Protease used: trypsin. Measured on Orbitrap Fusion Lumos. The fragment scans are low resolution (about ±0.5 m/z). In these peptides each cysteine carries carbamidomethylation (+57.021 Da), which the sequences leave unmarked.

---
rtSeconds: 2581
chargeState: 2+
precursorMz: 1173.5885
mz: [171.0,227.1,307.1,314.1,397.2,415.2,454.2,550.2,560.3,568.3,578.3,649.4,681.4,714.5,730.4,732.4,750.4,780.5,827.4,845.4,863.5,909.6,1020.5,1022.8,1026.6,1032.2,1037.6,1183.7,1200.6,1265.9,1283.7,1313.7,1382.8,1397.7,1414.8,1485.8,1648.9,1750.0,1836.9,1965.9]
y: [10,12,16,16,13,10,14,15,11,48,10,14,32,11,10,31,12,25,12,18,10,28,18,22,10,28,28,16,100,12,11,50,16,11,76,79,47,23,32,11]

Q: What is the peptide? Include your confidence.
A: AVIPESTYATIYQEVINFCK
Reliability: near certain, 99%
Competing matches: none in contention

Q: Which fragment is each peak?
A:
1200.6 y9
1485.8 y12
1414.8 y11
1313.7 y10
568.3 y4
1648.9 y13
1836.9 y15
681.4 y5
909.6 y7
1032.2 y17++
1037.6 y8
780.5 y6
1750.0 y14
1020.5 y8-NH3
307.1 y2
550.2 y4-H2O
454.2 y3
1397.7 y11-NH3
1965.9 y16
171.0 b2

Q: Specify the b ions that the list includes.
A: b2.

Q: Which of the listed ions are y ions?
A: y2, y3, y4, y5, y6, y7, y8, y9, y10, y11, y12, y13, y14, y15, y16 and y17.

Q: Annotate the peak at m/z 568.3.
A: For m/z 568.3, the assignment is y4: the last 4 residues (NFCK), charge 1+.